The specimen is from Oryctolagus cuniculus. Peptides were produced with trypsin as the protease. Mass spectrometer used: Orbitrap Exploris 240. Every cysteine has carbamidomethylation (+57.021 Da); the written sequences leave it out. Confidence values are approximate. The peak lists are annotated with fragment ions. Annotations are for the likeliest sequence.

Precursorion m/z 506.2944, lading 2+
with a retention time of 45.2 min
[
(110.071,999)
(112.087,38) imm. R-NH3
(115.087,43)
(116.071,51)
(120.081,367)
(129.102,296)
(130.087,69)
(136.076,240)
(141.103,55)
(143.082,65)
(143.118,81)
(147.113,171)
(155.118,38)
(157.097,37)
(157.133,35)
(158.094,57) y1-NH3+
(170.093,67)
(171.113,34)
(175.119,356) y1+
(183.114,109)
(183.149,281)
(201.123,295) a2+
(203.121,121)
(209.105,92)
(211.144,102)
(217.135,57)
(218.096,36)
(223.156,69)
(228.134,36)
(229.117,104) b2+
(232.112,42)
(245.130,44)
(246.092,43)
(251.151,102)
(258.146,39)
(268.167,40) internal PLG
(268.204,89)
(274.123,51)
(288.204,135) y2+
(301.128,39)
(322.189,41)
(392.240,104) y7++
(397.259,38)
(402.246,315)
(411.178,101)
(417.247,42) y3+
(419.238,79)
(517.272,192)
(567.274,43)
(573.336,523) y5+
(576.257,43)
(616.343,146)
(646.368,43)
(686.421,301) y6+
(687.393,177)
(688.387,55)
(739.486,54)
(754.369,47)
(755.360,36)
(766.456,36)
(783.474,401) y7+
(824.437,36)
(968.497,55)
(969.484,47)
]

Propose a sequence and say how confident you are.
{"VEPLGVELR": "almost certain, 99%"}

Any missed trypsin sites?
Missed sites: 0.

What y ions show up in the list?
y1, y2, y3, y5, y6 and y7.

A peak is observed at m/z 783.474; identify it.
m/z 783.474 = y7+; the last 7 residues (PLGVELR), charge 1+.